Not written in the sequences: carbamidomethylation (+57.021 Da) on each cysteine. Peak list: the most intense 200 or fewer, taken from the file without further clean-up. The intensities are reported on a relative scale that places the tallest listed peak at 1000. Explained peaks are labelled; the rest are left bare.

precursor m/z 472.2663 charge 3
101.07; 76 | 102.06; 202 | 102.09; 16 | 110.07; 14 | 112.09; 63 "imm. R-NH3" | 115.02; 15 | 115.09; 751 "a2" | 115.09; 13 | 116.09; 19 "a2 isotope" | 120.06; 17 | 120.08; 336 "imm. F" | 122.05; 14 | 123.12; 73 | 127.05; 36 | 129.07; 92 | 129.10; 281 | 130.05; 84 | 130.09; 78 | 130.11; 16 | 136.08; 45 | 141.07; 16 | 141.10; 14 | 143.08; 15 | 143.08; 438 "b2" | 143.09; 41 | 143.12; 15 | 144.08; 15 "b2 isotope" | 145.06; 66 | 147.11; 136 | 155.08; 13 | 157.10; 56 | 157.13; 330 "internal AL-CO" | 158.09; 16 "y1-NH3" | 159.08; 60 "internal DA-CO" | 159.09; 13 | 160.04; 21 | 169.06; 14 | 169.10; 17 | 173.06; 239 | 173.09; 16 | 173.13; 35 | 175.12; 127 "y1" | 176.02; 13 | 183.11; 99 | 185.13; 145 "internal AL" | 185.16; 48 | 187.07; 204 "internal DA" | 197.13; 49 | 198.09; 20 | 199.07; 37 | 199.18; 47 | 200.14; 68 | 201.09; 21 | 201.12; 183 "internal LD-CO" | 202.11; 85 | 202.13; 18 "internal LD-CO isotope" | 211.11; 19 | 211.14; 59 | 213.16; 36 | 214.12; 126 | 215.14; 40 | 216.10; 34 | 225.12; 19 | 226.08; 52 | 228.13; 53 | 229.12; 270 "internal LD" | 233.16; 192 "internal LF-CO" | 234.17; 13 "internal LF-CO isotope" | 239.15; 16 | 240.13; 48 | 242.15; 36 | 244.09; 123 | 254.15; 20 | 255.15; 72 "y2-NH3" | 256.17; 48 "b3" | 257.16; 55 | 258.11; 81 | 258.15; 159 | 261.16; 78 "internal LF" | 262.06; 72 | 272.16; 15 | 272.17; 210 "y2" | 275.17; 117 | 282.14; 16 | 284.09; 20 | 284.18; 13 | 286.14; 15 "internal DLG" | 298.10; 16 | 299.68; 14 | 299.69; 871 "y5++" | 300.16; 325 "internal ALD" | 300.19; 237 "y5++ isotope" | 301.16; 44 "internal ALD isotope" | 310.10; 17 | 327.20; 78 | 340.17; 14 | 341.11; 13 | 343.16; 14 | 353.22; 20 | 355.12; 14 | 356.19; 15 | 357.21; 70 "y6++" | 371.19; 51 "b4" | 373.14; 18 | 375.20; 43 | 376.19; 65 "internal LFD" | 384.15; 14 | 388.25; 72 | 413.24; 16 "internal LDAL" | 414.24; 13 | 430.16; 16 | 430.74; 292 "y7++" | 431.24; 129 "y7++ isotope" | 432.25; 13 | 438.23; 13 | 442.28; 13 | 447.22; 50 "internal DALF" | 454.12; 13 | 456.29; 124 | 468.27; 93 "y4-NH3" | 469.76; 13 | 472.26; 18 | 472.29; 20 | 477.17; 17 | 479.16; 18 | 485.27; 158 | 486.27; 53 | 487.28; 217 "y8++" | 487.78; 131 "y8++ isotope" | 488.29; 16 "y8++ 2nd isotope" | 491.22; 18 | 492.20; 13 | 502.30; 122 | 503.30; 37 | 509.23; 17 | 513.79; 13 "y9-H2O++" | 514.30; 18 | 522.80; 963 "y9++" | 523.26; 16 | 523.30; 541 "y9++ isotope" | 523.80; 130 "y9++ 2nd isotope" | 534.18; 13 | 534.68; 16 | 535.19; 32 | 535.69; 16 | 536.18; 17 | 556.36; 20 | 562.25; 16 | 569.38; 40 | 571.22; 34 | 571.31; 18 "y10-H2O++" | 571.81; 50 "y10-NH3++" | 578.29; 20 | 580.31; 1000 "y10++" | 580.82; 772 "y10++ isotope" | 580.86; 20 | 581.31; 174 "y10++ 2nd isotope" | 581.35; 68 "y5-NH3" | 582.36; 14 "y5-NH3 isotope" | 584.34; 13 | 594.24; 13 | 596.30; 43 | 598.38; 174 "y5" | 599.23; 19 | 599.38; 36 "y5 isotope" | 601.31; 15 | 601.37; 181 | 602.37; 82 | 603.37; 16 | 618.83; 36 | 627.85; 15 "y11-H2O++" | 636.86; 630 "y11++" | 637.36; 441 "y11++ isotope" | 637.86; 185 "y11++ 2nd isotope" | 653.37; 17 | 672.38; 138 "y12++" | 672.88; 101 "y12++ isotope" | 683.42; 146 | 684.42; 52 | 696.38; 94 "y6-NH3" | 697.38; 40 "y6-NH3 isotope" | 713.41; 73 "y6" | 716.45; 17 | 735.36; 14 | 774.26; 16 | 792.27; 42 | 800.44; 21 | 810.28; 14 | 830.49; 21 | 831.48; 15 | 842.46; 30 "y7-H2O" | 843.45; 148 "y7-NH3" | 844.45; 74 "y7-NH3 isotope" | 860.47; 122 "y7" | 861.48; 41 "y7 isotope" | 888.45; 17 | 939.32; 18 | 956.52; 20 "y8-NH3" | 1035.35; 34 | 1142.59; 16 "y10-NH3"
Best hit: AALDALFDLGRPR (confident)
Modified residues: none; Calculated mass: 1413.7728 Da; Backbone bonds with an ion: 10 of 12; Taxon: Coprothermobacter proteolyticus; Observed mass: 1413.777 Da

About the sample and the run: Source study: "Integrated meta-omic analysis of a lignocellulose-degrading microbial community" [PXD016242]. Sample details: organism: SEM1b microbial consortium (Ruminiclostridium thermocellum, Coprothermobacter proteolyticus, Methanothermobacter thermautotrophicus and others); material: cells from culture; medium: spruce cellulose medium; time: 13 h. Protein cleavage by trypsin. Acquired on Q Exactive with HCD.